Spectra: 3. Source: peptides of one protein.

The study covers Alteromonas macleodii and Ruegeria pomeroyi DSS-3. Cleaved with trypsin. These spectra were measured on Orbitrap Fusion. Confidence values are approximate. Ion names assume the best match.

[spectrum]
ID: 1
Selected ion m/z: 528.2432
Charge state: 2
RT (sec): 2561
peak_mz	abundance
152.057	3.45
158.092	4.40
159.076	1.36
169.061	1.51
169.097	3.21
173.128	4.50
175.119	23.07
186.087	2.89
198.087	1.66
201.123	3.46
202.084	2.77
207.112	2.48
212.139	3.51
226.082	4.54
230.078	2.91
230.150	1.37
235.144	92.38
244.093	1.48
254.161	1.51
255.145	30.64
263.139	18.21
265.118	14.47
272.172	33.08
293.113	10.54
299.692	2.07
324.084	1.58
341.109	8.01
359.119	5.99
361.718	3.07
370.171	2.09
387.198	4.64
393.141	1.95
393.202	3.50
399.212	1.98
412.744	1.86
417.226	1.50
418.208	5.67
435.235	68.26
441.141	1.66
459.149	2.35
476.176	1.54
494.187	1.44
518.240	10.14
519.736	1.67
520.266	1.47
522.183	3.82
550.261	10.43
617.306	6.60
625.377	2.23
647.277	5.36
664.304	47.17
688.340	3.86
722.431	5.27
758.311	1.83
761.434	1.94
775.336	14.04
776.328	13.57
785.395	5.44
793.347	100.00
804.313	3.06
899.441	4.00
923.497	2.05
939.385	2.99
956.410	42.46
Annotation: 175.119: y1 +R, 272.172: y2 +P, 435.235: y3 +Y, 550.261: y4 +D, 664.304: y5 +N, 793.347: y6 +E, 956.410: y7 +Y, 263.139: b2 +VY, 158.092: y1-NH3, 254.161: y2-H2O, 255.145: y2-NH3, 417.226: y3-H2O, 418.208: y3-NH3, 647.277: y5-NH3, 775.336: y6-H2O, 939.385: y7-NH3, 235.144: a2, 226.082: internal-EN-H2O, 230.078: internal-ND, 244.093: internal-EN, 265.118: internal-YE-CO, 293.113: internal-YE, 341.109: internal-END-H2O, 359.119: internal-END, 393.141: internal-NDY, 522.183: internal-YEND
Top candidate: VYENDYPR (0.99)

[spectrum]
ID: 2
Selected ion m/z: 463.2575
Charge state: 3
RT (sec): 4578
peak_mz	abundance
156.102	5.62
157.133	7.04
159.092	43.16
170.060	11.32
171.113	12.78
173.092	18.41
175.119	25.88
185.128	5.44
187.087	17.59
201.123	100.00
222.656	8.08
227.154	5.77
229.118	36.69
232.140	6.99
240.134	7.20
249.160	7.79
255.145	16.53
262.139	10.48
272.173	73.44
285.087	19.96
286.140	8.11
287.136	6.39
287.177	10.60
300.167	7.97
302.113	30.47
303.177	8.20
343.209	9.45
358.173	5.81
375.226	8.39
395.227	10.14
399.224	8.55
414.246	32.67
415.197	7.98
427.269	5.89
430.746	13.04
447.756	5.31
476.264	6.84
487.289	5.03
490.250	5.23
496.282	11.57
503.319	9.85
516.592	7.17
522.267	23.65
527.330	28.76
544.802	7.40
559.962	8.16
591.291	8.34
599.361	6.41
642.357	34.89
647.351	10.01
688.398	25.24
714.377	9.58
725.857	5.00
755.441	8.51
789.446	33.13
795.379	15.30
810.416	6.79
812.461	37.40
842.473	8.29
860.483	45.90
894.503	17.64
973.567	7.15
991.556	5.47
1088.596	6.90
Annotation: 262.139: y2 +DK, 375.226: y3 +L, 503.319: y4 +K, 688.398: y6 +GQ, 789.446: y7 +T, 395.227: y7 2+, 860.483: y8 +A, 430.746: y8 2+, 973.567: y9 +I, 487.289: y9 2+, 1088.596: y10 +D, 544.802: y10 2+, 300.167: b2 +LW, 415.197: b3 +D, 842.473: y8-H2O, 272.173: a2, 287.136: internal-TGQ, 358.173: internal-ATGQ, 427.269: internal-GQKL, 159.092: immonium W
Top candidate: LWDIATGQKLDK (0.99)

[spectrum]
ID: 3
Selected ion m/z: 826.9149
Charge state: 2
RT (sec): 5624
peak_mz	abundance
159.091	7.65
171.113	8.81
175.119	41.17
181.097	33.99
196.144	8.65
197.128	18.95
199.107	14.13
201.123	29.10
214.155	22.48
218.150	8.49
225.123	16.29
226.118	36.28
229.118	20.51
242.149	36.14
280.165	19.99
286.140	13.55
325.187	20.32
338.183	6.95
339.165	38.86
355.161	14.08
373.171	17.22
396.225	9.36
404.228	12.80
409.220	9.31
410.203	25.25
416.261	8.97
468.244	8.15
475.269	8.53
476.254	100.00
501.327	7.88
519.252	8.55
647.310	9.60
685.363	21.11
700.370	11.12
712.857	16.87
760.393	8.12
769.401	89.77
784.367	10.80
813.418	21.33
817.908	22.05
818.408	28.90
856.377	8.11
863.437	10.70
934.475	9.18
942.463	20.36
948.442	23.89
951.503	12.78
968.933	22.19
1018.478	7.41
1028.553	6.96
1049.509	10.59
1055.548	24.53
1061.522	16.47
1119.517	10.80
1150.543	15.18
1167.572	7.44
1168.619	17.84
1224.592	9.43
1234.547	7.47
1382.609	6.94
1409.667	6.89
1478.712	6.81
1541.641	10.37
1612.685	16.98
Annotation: 175.119: y1 +R, 501.327: y4 +VAR, 951.503: y8, 476.254: y8 2+, 1167.572: y10 +TD, 712.857: y13 2+ +GSL, 769.401: y14 2+ +L, 229.118: b2 +DL, 286.140: b3 +G, 373.171: b4 +S, 1478.712: b14, 700.370: y6-NH3, 863.437: y7-NH3, 934.475: y8-NH3, 1049.509: y9-NH3, 1150.543: y10-NH3, 760.393: y14-H2O 2+, 355.161: b4-H2O, 468.244: b5-H2O, 201.123: a2, 817.908: precursor-H2O 2+, 818.408: precursor-NH3 2+, 171.113: internal-LG
Top candidate: DLGSLTDAYSEVARR (0.99)
Likely interfering peptide: QLNAYLGTDEAAWAK (2+), giving 218.150: y2, 242.149: b2, 404.228: y3, 475.269: y4, 948.442: y9, 1061.522: y10, 1224.592: y11, 1409.667: y13

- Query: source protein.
  Phosphoribosylaminoimidazole-succinocarboxamide synthase (purC, Q5LS81, Ruegeria pomeroyi).

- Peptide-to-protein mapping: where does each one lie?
  VYENDYPR (183-190), LWDIATGQKLDK (204-215), DLGSLTDAYSEVARR (221-235).

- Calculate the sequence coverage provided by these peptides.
  A total of 35 of 251 residues (14%).